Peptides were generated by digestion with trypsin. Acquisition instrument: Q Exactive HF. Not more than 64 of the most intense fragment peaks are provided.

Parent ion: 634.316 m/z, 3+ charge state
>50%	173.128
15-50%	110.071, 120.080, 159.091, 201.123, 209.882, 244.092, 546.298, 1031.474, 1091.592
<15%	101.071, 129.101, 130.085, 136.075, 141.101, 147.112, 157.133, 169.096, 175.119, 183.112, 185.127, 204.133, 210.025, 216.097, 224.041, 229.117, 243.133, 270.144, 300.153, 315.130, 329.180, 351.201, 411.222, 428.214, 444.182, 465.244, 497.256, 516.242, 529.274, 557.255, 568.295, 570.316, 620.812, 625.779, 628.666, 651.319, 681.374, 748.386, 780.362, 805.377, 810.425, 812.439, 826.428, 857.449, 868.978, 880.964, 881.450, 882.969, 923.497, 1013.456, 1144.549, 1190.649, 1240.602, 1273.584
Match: SIDGAALEIPEEFTHSGK
Probability correct: 90%
Calculated mass: 1899.9214 Da; Share of listed intensity explained: 45%; Stretches of unproven order: S1-I2, D3-L7, P10-E11, E12-F13, T14-S16
Peaks accounted for: 147.112 y1; 204.133 y2; 529.274 y5; 805.377 y7; 1031.474 y9; 516.242 y9^2; 1144.549 y10; 1273.584 y11; 201.123 b2; 129.101 y1-H2O; 130.085 y1-NH3; 1013.456 y9-H2O; 183.112 b2-H2O; 173.128 a2; 244.092 internal-DGA; 315.130 internal-DGAA; 110.071 immonium H; 120.080 immonium F
Apparently also in the isolation window: QSSWEWNFGK [z=2] - 216.097 b2; 351.201 y3; 465.244 y4; 651.319 y5; 780.362 y6